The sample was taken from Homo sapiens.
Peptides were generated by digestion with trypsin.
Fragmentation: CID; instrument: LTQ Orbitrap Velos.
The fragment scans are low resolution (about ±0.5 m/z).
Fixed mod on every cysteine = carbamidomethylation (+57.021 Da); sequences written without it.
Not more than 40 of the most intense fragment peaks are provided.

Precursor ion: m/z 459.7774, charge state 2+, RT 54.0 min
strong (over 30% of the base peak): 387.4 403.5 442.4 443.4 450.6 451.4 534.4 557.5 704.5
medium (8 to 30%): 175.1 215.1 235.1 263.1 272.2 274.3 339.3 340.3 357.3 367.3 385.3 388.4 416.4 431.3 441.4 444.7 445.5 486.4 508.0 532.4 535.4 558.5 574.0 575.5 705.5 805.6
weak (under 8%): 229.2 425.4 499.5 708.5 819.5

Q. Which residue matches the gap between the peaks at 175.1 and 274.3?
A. The gap comes to 99.2. The residue that fits is valine (V), residue mass 99.1.

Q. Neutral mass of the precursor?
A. By the relation M = (m/z − 1.00728) × 2, M is 917.540 Da.

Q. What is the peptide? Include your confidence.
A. VDGLFLVR
Probability correct: 99%

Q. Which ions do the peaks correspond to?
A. [(175.1, "y1"), (274.3, "y2"), (387.4, "y3"), (534.4, "y4"), (704.5, "y6"), (819.5, "y7"), (215.1, "b2"), (272.2, "b3"), (385.3, "b4"), (532.4, "b5"), (367.3, "b4-H2O"), (357.3, "a4"), (450.6, "p-H2O++"), (388.4, "y3 iso1"), (535.4, "y4 iso1"), (705.5, "y6 iso1")]

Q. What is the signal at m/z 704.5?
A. The annotation at m/z 704.5 is y6, which stands for the last 6 residues (GLFLVR), charge 1+.

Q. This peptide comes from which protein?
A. Growth factor receptor-bound protein 7 (GRB7, Q14451), residues 451 to 458.

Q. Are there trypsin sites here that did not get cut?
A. Zero.

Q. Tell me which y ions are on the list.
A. y1, y2, y3, y4, y6 and y7.